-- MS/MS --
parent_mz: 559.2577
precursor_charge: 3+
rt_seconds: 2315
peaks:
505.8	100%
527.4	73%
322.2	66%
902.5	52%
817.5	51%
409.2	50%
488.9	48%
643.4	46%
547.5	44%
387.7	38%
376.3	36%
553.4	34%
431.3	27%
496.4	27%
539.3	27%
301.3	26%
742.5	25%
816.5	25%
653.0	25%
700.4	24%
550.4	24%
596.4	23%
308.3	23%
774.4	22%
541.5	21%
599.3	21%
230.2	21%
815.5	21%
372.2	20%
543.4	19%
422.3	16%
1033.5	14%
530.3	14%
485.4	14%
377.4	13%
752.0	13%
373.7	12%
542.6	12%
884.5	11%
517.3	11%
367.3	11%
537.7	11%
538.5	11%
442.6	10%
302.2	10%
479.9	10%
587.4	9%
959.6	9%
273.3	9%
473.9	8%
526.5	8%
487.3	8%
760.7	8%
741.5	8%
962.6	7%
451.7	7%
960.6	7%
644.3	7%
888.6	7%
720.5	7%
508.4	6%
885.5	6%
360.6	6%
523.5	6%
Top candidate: [+229.1629]-HEFMSDTNLSEH - almost certain
Modified residues: a TMT 6/10/11-plex tag on the N-terminus
Elemental formula: C68[13C]4H107N18[15N]O25S
Calculated monoisotopic mass: 1674.7511 Da
Precursor mass error: +0.1 ppm
Intensity explained: 47%
Source protein: Dedicator of cytokinesis protein 2 (DOCK2, Q92608)
Neutral mass: 1674.751 Da
Labelled peaks:
322.2  b3^2
367.3  b1
372.2  y3
387.7  b4^2
431.3  b5^2
451.7  y8^2
479.9  b6-H2O^2
485.4  y4
488.9  b6^2
496.4  b2
508.4  y9-H2O^2
517.3  y9^2
530.3  b7-H2O^2
539.3  b7^2
553.4  precursor-H2O^3
587.4  b8-H2O^2
596.4  b8^2
599.3  y5
643.4  b3
644.3  b3 13C
653.0  b9^2
700.4  y6
752.0  b11-H2O^2
774.4  b4
815.5  y7
884.5  y8-H2O
885.5  y8-H2O 13C
902.5  y8
1033.5  y9

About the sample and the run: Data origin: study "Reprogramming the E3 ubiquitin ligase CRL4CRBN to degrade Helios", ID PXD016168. The sample material stems from Homo sapiens. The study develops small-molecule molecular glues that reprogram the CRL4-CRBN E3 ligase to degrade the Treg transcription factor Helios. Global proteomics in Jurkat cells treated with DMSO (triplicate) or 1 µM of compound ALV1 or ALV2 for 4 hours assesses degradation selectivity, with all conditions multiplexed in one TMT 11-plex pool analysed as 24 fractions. Recorded for this sample: run type: fraction series; strain: Jurkat; material: cells; health: T-cell acute lymphoblastic leukemia cell line; time: 4 hours; tmt channels: vehicle (DMSO) x3, ALV1 1 µM, ALV2 1 µM; fraction: 20. Protease: trypsin. The measurements used Orbitrap Fusion Lumos as the mass spectrometer and CID for fragmentation. Fragment m/z values are accurate only to about 0.5.